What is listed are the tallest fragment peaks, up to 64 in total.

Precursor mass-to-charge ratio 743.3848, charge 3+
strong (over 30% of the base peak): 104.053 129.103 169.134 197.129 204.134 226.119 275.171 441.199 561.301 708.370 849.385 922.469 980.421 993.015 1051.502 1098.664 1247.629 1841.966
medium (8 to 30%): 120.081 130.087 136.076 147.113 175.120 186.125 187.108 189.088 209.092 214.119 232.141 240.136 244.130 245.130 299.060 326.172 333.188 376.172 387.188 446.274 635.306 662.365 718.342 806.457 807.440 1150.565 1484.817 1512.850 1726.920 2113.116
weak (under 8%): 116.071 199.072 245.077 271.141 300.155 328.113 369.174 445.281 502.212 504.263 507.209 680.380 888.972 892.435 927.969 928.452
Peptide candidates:
1. DKE(me)DDVVEADIRGVVEAVAGK (high)
Modifications: methylation on E3 | Elemental formula: C94H158N26O36 | Monoisotopic mass: 2227.1332 Da | Error: -0.3 ppm | Cleavages seen: 12 of 20 | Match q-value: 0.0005 | Source protein: Deoxyribose-phosphate aldolase (deoC, P39121) | Organism: Bacillus subtilis | Measured neutral mass: 2227.133 Da | Stretches of unproven order: V7-D10, I11-E16
Ion assignments: 129.103 -> y1-H2O; 130.087 -> y1-NH3; 147.113 -> y1; 186.125 -> y2-H2O; 187.108 -> y2-NH3; 204.134 -> y2; 226.119 -> b2-H2O; 244.130 -> b2; 275.171 -> y3; 300.155 -> internal-VEA; 369.174 -> b3-H2O; 387.188 -> b3; 445.281 -> y5; 502.212 -> b4; 806.457 -> y16²⁺; 892.435 -> b16²⁺; 927.969 -> b17²⁺; 993.015 -> y19²⁺; 1098.664 -> y11; 1512.850 -> y15; 1726.920 -> y17; 1841.966 -> y18; 2113.116 -> y20

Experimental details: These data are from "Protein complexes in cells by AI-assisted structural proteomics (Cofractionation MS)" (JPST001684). The sample derives from Bacillus subtilis subsp. subtilis str. 168. Conditions of this sample: strain: 168. Digested with trypsin. Recorded on Q Exactive.